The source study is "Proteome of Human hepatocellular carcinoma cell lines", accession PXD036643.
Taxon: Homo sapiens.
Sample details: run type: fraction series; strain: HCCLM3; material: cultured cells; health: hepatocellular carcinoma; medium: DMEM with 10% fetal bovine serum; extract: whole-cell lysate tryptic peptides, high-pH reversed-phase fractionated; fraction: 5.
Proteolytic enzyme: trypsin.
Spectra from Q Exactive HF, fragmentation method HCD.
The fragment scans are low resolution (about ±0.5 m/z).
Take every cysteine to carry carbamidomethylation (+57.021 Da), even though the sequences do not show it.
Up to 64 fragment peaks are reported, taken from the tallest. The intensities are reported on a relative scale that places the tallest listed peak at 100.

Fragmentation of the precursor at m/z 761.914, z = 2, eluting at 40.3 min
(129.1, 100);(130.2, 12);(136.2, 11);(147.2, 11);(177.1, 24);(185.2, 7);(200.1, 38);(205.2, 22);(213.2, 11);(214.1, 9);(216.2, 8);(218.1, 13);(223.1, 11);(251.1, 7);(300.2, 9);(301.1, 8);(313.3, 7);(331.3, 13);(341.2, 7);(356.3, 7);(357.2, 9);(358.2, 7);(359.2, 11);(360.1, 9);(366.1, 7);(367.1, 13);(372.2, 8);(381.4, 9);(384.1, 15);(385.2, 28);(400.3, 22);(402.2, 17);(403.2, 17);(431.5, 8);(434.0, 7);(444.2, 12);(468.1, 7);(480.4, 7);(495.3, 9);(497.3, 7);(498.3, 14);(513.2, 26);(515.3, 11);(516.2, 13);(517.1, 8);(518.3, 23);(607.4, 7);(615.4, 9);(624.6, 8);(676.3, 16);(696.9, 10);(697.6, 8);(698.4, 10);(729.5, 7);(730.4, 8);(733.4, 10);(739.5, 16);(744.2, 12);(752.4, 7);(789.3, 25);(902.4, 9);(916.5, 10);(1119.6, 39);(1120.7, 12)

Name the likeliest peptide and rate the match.
GFAKPGTEQYLLAK
Confidence: 0.99

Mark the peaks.
129.1: y1-H2O, 136.2: imm Y, 147.2: y1, 177.1: a2, 200.1: y2-H2O, 205.2: b2, 218.1: y2, 313.3: y3-H2O, 331.3: y3, 444.2: y4, 607.4: y5, 624.6: y11++, 733.4: y13++, 916.5: b9, 1119.6: y10, 1120.7: y10 iso1

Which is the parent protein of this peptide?
Sorting nexin-9 (SNX9, Q9Y5X1), residues 210 to 223.